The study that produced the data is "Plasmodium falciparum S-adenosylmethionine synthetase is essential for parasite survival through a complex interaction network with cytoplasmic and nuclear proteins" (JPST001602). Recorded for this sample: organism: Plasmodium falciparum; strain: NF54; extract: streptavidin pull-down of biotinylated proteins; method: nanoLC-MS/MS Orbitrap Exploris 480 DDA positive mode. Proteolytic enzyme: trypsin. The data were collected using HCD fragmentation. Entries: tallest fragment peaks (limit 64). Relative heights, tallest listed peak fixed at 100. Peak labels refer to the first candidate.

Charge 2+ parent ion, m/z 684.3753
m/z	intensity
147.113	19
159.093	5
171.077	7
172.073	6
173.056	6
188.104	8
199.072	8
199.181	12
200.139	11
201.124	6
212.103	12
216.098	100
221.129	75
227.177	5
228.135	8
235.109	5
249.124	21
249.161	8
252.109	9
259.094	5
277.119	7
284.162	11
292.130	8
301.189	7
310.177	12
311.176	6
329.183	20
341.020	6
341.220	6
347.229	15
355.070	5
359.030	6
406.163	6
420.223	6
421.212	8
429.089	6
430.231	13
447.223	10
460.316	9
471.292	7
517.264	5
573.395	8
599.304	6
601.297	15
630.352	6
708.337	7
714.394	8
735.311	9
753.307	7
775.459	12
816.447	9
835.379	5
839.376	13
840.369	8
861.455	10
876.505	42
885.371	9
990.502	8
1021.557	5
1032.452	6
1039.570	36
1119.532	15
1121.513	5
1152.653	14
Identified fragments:
mz,ion
147.113,y1
188.104,a2
199.072,b2-NH3
216.098,b2
301.189,a3
311.176,b3-H2O
329.183,b3
347.229,y3
460.316,y4
573.395,y5
775.459,y7
876.505,y8
1021.557,y9-H2O
1039.570,y9
1152.653,y10
Peptide candidates:
  TNLYTSDILSIK (prob. 0.99)
Chemical formula: C61H102N14O21; Theoretical neutral mass: 1366.7344 Da; Measured neutral mass: 1366.736 Da